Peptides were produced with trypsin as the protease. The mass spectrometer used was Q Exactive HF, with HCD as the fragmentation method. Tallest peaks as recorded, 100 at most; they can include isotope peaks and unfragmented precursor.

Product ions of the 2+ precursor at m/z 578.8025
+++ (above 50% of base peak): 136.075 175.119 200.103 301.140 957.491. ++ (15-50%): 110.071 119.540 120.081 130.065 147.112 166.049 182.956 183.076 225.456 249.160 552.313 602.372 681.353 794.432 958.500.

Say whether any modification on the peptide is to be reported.
No, none to report.

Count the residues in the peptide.
It contains 9 residues.

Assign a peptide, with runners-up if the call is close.
  AQYLELTYR 99%

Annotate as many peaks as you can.
136.075 [imm Y]; 175.119 [y1]; 183.076 [b2-NH3]; 200.103 [b2]; 552.313 [y4]; 681.353 [y5]; 794.432 [y6]; 957.491 [y7]; 958.500 [y7 iso1]

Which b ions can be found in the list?
b2.

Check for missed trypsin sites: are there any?
Zero.